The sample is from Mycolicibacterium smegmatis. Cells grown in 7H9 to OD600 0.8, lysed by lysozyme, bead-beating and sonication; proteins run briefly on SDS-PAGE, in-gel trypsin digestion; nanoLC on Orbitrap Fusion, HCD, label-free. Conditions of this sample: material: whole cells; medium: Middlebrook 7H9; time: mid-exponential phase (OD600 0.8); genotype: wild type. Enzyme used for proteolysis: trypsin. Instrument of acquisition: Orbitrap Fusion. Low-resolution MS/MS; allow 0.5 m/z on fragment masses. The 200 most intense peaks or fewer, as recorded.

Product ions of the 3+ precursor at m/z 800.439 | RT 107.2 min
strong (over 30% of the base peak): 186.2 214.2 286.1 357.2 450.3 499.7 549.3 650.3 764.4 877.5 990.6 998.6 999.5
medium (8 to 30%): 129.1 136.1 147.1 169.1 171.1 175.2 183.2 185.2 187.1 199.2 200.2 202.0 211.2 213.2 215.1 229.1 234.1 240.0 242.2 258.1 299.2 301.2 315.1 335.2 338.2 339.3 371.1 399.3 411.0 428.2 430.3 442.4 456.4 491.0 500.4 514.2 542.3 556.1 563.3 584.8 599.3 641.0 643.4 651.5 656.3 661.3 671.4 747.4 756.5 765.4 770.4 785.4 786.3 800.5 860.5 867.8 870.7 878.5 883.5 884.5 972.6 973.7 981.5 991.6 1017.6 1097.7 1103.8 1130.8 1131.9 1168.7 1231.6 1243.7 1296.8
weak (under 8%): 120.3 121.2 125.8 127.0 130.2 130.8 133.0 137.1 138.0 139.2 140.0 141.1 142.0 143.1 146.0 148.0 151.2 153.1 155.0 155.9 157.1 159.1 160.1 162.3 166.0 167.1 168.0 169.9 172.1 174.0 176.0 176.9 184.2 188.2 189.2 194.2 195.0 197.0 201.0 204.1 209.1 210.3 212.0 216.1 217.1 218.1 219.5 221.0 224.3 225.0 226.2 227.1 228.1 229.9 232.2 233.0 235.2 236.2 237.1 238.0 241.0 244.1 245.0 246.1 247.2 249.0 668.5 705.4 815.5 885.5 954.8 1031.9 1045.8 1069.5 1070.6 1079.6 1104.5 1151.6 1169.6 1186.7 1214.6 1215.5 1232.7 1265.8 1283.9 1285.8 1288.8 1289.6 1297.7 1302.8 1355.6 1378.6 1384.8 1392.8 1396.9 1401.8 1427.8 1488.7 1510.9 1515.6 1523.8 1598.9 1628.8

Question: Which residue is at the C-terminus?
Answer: K (lysine).

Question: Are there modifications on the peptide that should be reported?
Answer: Negative.

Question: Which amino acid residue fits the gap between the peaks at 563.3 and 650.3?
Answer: It works out to 87.0, which fits serine (S) (residue mass 87.0).

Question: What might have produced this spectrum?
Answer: NVEKAEVLDVAQLLLNSLDTSK 0.99

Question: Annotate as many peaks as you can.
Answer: 147.1 (y1), 234.1 (y2), 335.2 (y3), 450.3 (y4), 563.3 (y5), 650.3 (y6), 764.4 (y7), 877.5 (y8), 990.6 (y9), 1103.8 (y10), 1231.6 (y11), 1302.8 (y12), 1401.8 (y13), 815.5 (y15++), 214.2 (b2), 542.3 (b5), 671.4 (b6), 770.4 (b7), 883.5 (b8), 442.4 (b8++), 998.6 (b9), 499.7 (b9++), 1097.7 (b10), 549.3 (b10++), 1168.7 (b11), 584.8 (b11++), 1296.8 (b12), 705.4 (b13++), 129.1 (y1-H2O), 747.4 (y7-NH3), 860.5 (y8-NH3), 972.6 (y9-H2O), 1285.8 (y12-NH3), 1384.8 (y13-NH3), 981.5 (b9-NH3), 1079.6 (b10-H2O), 1151.6 (b11-NH3), 1392.8 (b13-NH3), 186.2 (a2), 315.1 (a3), 651.5 (y6 iso1), 765.4 (y7 iso1), 878.5 (y8 iso1), 991.6 (y9 iso1), 999.5 (b9 iso1), 1169.6 (b11 iso1), 1232.7 (y11 iso1), 1297.7 (b12 iso1)

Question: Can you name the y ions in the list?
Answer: y1, y2, y3, y4, y5, y6, y7, y8, y9, y10, y11, y12, y13 and y15.